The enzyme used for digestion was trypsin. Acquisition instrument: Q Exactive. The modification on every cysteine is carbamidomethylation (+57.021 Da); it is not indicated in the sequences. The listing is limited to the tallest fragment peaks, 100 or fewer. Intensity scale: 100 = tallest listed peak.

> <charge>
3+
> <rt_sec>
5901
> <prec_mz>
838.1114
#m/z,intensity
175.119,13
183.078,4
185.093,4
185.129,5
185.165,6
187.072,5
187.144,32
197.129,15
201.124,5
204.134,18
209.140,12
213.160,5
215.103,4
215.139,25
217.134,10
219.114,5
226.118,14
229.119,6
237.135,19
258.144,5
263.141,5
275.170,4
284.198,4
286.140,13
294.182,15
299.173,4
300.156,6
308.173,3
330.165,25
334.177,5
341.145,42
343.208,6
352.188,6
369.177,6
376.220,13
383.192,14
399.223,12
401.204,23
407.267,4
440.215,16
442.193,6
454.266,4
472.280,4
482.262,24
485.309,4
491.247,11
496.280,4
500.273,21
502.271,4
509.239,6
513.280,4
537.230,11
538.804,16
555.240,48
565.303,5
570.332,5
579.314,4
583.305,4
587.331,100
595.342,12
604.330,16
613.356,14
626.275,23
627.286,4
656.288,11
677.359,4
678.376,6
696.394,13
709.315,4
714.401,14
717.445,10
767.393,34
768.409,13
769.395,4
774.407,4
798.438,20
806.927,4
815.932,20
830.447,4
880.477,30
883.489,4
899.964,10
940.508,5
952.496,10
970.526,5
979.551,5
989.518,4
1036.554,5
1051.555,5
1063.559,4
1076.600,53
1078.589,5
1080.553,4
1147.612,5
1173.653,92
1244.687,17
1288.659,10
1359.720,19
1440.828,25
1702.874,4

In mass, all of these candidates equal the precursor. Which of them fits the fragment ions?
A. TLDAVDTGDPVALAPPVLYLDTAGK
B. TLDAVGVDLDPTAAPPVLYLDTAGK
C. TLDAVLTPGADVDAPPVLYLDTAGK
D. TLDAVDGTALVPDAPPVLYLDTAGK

The answer is TLDAVLTPGADVDAPPVLYLDTAGK, option C.

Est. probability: 99%
Fragment ions: 185.165 [internal-VL-CO], 187.072 [internal-DA], 187.144 [a2], 197.129 [b2-H2O], 201.124 [internal-LD-CO], 204.134 [y2], 213.160 [internal-VL], 215.103 [internal-DV], 215.139 [b2], 226.118 [internal-PGA], 229.119 [internal-LD], 258.144 [y3-NH3], 275.170 [y3], 284.198 [internal-AVL], 286.140 [internal-DAV], 294.182 [internal-PPV], 300.156 [internal-LDA], 330.165 [b3], 341.145 [internal-PGAD], 376.220 [y4], 383.192 [b4-H2O], 399.223 [internal-LDAV], 401.204 [b4], 407.267 [internal-PPVL], 440.215 [internal-PGADV], 472.280 [a5], 482.262 [b5-H2O], 491.247 [y5], 500.273 [b5], 538.804 [y10++], 555.240 [internal-PGADVD], 570.332 [internal-PPVLY], 587.331 [y11++], 595.342 [b6-H2O], 604.330 [y6], 613.356 [b6], 696.394 [b7-H2O], 714.401 [b7], 767.393 [y7], 880.477 [y8], 899.964 [y18++], 979.551 [y9], 1076.600 [y10], 1173.653 [y11], 1244.687 [y12], 1359.720 [y13]